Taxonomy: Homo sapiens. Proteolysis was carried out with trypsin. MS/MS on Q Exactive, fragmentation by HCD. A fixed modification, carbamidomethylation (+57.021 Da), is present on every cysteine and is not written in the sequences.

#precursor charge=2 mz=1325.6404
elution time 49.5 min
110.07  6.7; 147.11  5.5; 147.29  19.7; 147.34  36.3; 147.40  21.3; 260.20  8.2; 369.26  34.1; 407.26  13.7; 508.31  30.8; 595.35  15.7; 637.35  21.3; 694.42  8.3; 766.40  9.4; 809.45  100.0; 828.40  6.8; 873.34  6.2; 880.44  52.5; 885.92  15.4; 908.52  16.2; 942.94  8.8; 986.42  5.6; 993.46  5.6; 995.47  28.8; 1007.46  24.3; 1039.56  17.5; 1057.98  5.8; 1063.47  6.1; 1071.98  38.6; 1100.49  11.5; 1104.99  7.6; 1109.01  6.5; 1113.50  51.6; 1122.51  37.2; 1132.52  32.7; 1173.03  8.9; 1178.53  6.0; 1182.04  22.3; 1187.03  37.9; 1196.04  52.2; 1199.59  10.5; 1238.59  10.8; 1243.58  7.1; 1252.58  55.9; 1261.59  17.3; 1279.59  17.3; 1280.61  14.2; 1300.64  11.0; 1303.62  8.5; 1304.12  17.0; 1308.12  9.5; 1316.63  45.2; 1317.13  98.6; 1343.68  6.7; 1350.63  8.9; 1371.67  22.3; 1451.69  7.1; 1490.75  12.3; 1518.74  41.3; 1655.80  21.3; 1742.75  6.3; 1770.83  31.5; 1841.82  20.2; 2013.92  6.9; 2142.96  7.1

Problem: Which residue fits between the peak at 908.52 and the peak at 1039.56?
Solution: Here the gap is 131.04, a match for methionine (M) with its residue mass of 131.04.

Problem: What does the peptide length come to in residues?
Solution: 22 residues long.

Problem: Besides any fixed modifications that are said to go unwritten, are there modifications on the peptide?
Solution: No modification to report.

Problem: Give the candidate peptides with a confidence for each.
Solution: LVRPEVDVMCTAFHDNEETFLK
Estimated confidence: confident

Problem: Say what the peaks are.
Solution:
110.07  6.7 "immonium H"; 147.11  5.5 "y1"; 147.29  19.7 "unassigned"; 147.34  36.3 "unassigned"; 147.40  21.3 "unassigned"; 260.20  8.2 "y2"; 369.26  34.1 "b3"; 407.26  13.7 "y3"; 508.31  30.8 "y4"; 595.35  15.7 "b5"; 637.35  21.3 "y5"; 694.42  8.3 "b6"; 766.40  9.4 "y6"; 809.45  100.0 "b7"; 828.40  6.8 "b14^2"; 873.34  6.2 "unassigned"; 880.44  52.5 "y7"; 885.92  15.4 "b15^2"; 908.52  16.2 "b8"; 942.94  8.8 "b16^2"; 986.42  5.6 "unassigned"; 993.46  5.6 "unassigned"; 995.47  28.8 "y8"; 1007.46  24.3 "b17^2"; 1039.56  17.5 "b9"; 1057.98  5.8 "unassigned"; 1063.47  6.1 "b18-NH3^2"; 1071.98  38.6 "b18^2"; 1100.49  11.5 "unassigned"; 1104.99  7.6 "unassigned"; 1109.01  6.5 "unassigned"; 1113.50  51.6 "b19-H2O^2"; 1122.51  37.2 "b19^2"; 1132.52  32.7 "y9"; 1173.03  8.9 "unassigned"; 1178.53  6.0 "unassigned"; 1182.04  22.3 "unassigned"; 1187.03  37.9 "b20-H2O^2"; 1196.04  52.2 "b20^2"; 1199.59  10.5 "b10"; 1238.59  10.8 "unassigned"; 1243.58  7.1 "b21-H2O^2"; 1252.58  55.9 "b21^2"; 1261.59  17.3 "y10-H2O"; 1279.59  17.3 "y10"; 1280.61  14.2 "unassigned"; 1300.64  11.0 "b11"; 1303.62  8.5 "unassigned"; 1304.12  17.0 "unassigned"; 1308.12  9.5 "unassigned"; 1316.63  45.2 "precursor-H2O^2"; 1317.13  98.6 "precursor-NH3^2"; 1343.68  6.7 "a12"; 1350.63  8.9 "y11"; 1371.67  22.3 "b12"; 1451.69  7.1 "y12"; 1490.75  12.3 "a13"; 1518.74  41.3 "b13"; 1655.80  21.3 "b14"; 1742.75  6.3 "y14"; 1770.83  31.5 "b15"; 1841.82  20.2 "y15"; 2013.92  6.9 "b17"; 2142.96  7.1 "b18"

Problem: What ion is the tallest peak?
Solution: The peak at m/z 809.45 comes from b7, that is, the first 7 residues (LVRPEVD), charge 1+.

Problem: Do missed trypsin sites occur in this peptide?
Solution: No site was missed.